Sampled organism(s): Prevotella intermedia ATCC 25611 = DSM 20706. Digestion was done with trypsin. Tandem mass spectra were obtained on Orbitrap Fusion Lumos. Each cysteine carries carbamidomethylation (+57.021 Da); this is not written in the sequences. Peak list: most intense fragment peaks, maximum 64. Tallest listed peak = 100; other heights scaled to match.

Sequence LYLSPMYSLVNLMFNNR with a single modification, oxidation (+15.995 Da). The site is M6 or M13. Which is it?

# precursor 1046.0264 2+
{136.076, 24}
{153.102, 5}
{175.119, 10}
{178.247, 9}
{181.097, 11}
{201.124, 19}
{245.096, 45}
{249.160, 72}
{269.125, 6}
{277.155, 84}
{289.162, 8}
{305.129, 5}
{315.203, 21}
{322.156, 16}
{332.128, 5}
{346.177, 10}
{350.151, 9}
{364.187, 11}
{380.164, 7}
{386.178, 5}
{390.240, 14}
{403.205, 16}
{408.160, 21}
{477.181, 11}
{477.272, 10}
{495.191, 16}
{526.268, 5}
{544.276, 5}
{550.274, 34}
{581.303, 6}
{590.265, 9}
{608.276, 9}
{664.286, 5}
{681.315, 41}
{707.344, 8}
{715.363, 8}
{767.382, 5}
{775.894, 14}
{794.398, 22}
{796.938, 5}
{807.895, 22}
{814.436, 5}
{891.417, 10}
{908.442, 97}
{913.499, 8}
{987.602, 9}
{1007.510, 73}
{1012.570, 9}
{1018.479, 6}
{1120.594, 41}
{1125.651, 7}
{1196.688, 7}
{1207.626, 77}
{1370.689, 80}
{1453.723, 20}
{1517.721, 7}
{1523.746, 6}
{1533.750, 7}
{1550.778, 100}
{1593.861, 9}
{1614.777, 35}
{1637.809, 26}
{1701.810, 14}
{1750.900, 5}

Localized to M6: LYLSPM(ox)YSLVNLMFNNR. Checked against y7 at 908.442, y10 at 1207.626 and y11 at 1370.689: M6 fits, no fit for M13.

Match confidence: 0.99
Peak assignments: 1550.778: y13-CH4SO | 908.442: y7 | 277.155: b2 | 1370.689: y11 | 1207.626: y10 | 1007.510: y8 | 249.160: a2 | 245.096: int(PM(ox)) | 1120.594: y9 | 681.315: y5 | 1614.777: y13 | 550.274: y4 | 1637.809: y14-CH4SO | 136.076: imm. Y | 794.398: y6 | 807.895: y13^2+ | 408.160: int(PM(ox)Y) | 1453.723: y12-CH4SO | 201.124: int(LS) | 403.205: y3 | 495.191: int(SPM(ox)Y) | 1701.810: y14 | 390.240: b3 | 775.894: y13-CH4SO^2+ | 364.187: int(YLS) | 891.417: y7-NH3 | 175.119: y1 | 477.272: b4 | 346.177: int(YLS-H2O) | 608.276: int(PM(ox)YSL) | 289.162: y2 | 707.344: int(PM(ox)YSLV) | 1517.721: y12 | 664.286: y5-NH3 | 386.178: y3-NH3 | 332.128: int(SPM(ox)) | 1750.900: y15-CH4SO